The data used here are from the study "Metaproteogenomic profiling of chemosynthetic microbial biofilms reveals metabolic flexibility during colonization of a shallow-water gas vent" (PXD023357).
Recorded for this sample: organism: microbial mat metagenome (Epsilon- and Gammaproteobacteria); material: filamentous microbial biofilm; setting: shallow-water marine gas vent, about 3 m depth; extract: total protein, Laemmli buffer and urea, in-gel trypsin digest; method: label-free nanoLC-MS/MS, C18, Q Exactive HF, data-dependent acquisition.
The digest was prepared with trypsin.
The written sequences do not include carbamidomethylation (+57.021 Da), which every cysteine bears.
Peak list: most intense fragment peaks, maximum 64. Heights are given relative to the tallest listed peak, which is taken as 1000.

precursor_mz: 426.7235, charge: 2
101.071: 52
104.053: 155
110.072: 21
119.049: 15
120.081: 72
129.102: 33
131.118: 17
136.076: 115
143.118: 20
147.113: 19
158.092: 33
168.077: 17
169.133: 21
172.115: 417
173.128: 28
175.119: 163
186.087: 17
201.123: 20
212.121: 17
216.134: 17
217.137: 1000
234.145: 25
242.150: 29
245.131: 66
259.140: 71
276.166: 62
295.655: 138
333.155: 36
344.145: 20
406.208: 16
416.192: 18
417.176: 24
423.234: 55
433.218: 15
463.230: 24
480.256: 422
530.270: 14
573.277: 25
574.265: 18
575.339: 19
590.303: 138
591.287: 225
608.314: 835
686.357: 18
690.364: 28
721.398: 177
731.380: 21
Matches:
1) MIQGFTR	very strong, 99%
Formula: C37H61N11O10S; Monoisotopic mass: 851.4324 Da; Mass error: +0.1 ppm
Fragment assignments: 217.137 a2 | 608.314 y5 | 480.256 y4 | 591.287 y5-NH3 | 721.398 y6 | 175.119 y1 | 104.053 Imm-M | 295.655 y5-H2O++ | 590.303 y5-H2O | 120.081 Imm-F | 259.140 y2-NH3 | 245.131 b2 | 276.166 y2 | 423.234 y3 | 101.071 Imm-Q | 333.155 internal-QGF | 158.092 y1-NH3 | 242.150 internal-IQ | 463.230 y4-NH3 | 186.087 internal-QG | 406.208 y3-NH3